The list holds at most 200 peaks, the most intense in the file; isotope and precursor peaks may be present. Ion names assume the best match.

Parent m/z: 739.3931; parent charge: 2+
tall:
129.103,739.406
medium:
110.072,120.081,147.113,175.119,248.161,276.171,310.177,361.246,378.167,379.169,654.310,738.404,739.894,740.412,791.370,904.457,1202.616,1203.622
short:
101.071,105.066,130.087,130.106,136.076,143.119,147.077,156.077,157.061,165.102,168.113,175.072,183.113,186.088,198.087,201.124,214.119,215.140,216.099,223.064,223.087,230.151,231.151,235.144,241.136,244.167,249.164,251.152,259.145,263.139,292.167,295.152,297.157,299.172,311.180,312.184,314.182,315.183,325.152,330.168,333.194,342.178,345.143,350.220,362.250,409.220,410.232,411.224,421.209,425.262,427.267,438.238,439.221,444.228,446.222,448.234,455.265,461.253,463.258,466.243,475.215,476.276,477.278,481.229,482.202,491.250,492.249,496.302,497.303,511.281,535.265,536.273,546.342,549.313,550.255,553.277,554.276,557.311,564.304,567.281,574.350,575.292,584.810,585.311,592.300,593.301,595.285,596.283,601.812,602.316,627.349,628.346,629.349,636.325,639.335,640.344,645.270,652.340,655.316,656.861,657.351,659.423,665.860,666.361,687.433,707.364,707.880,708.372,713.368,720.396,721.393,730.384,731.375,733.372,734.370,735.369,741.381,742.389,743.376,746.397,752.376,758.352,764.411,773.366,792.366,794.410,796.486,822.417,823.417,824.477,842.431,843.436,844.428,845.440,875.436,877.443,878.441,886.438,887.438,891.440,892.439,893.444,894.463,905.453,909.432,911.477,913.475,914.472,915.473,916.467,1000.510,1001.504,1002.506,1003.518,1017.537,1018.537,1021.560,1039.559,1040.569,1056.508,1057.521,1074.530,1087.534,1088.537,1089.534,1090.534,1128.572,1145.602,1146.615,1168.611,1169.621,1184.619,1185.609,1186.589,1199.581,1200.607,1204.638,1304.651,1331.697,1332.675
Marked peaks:
mz,ion
147.113,y(1) +K
310.177,y(2) +Y
439.221,y(3) +E
567.281,y(4) +Q
654.310,y(5) +S
791.370,y(6) +H
904.457,y(7) +L
1017.537,y(8) +I
1145.602,y(9) +Q
1202.616,y(10) +G
601.812,y(10)++
665.860,y(11)++ +K
276.171,b(2) +FK
333.194,b(3) +G
461.253,b(4) +Q
824.477,b(7) +ILH
1039.559,b(9) +SQ
1168.611,b(10) +E
584.810,b(10)++
129.103,y(1)-H2O
130.087,y(1)-NH3
292.167,y(2)-H2O
421.209,y(3)-H2O
550.255,y(4)-NH3
773.366,y(6)-H2O
886.438,y(7)-H2O
1000.510,y(8)-NH3
1128.572,y(9)-NH3
1184.619,y(10)-H2O
656.861,y(11)-H2O++
657.351,y(11)-NH3++
259.145,b(2)-NH3
444.228,b(4)-NH3
557.311,b(5)-NH3
1021.560,b(9)-H2O
511.281,b(9)-H2O++
796.486,a(7)
730.384,p-H2O++
299.172,internal GQI
314.182,internal KGQ
345.143,internal SQE
427.267,internal KGQI
466.243,internal LHSQ
482.202,internal HSQE
101.071,immonium Q
110.072,immonium H
120.081,immonium F
136.076,immonium Y
130.106,y(1)-H2O 13C
311.180,y(2) 13C
585.311,b(10)++ 13C
602.316,y(10)++ 13C
655.316,y(5) 13C
666.361,y(11)++ 13C
792.366,y(6) 13C
887.438,y(7)-H2O 13C
905.453,y(7) 13C
1001.504,y(8)-NH3 13C
1002.506,y(8)-NH3 13C2
1018.537,y(8) 13C
1040.569,b(9) 13C
1146.615,y(9) 13C
1169.621,b(10) 13C
1203.622,y(10) 13C
Candidate peptides:
1) FKGQILHSQEYK | almost certain
PTMs: none | Theoretical neutral mass: 1476.7725 Da | Precursor error: -0.6 ppm | Explained intensity: 46% | Source protein: Dimethylaniline monooxygenase [N-oxide-forming] 4 (FMO4, P31512) | Protein positions: 166-177 | Organism: Homo sapiens | Neutral mass: 1476.772 Da

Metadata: The origin of the sample is Homo sapiens. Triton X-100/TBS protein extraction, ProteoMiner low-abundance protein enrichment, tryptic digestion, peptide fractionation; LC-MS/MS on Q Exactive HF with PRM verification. The protease used was trypsin. Frag. method: HCD.